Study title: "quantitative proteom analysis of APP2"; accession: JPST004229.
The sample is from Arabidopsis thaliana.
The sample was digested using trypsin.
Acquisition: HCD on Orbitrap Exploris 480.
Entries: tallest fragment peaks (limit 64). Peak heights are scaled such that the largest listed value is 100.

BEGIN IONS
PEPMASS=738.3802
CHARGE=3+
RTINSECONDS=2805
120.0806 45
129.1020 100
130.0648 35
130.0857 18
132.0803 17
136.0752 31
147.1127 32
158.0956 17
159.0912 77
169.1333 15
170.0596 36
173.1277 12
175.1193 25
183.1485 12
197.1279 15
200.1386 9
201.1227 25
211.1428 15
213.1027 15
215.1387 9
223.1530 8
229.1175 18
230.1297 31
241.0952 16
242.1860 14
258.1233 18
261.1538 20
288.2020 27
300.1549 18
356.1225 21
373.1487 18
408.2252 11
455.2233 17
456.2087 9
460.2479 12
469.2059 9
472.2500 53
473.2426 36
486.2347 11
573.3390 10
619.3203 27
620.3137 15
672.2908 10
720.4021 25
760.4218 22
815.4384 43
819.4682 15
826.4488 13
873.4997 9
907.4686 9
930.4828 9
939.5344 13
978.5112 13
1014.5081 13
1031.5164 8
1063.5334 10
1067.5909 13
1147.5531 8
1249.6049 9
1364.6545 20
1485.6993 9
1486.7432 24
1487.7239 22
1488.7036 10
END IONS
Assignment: WADIIKPGSVN(deam)TDPVFPNNK
Confidence in the match: near certain, 98%
Modifications: deamidation on N11
Intensity explained: 48%
Bonds covered: 12 of 19
Precursor neutral mass: 2212.119 Da
Peak assignments: imm(F) = 120.0806 | y1-H2O+ = 129.1020 | y1-NH3+ = 130.0857 | y1+ = 147.1127 | imm(W) = 159.0912 | a2+ = 230.1297 | b2+ = 258.1233 | y2+ = 261.1538 | internal ADI = 300.1549 | b3+ = 373.1487 | y7++ = 408.2252 | y4-NH3+ = 455.2233 | internal PGSVN(deam) = 456.2087 | y4+ = 472.2500 | b4+ = 486.2347 | y5+ = 619.3203 | y7+ = 815.4384 | y8+ = 930.4828 | y18++ = 978.5112 | y9-NH3+ = 1014.5081 | y9+ = 1031.5164 | b10+ = 1067.5909 | y14+ = 1486.7432